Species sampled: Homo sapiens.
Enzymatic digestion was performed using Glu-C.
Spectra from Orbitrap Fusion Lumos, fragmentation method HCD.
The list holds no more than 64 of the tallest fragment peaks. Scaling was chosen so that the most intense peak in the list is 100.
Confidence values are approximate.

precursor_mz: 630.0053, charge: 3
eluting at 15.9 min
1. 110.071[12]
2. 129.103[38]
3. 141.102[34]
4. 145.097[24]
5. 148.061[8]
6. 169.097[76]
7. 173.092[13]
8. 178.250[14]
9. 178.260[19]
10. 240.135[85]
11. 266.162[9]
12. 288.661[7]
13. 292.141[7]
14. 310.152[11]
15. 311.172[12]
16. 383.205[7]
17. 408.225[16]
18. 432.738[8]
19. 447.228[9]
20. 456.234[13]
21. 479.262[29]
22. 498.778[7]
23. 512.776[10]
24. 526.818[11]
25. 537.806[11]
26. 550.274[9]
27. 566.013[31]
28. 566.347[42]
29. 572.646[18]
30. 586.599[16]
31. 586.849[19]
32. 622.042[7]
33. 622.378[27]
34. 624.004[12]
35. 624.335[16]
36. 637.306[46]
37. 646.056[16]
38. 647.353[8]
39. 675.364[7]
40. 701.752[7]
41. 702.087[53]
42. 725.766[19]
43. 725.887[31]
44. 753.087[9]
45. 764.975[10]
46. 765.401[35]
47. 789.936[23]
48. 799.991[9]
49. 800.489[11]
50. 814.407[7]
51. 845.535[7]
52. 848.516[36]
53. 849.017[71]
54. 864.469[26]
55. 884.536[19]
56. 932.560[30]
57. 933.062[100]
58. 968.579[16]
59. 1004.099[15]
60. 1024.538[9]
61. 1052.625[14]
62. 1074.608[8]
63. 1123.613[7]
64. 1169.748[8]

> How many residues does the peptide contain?
17 residues.

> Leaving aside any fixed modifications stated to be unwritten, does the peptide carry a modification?
Nope.

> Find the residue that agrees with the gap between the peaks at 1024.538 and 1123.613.
The gap is 99.075, which matches valine (V), residue mass 99.068.

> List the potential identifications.
ATHKTSTSPIVKSFNRN (0.99)

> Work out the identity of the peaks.
| m/z | ion |
|---|---|
| 110.071 | immonium H |
| 145.097 | a2 |
| 173.092 | b2 |
| 292.141 | b3-H2O |
| 310.152 | b3 |
| 383.205 | y6 2+ |
| 432.738 | y7 2+ |
| 447.228 | b9-H2O 2+ |
| 456.234 | b9 2+ |
| 512.776 | b10 2+ |
| 537.806 | y9 2+ |
| 550.274 | y4 |
| 572.646 | y15 3+ |
| 624.004 | p-H2O 3+ |
| 624.335 | p-NH3 3+ |
| 637.306 | y5 |
| 675.364 | y12 2+ |
| 725.887 | y13 2+ |
| 765.401 | y6 |
| 789.936 | y14 2+ |
| 814.407 | b8 |
| 864.469 | y7 |
| 1024.538 | b10 |
| 1074.608 | y9 |
| 1123.613 | b11 |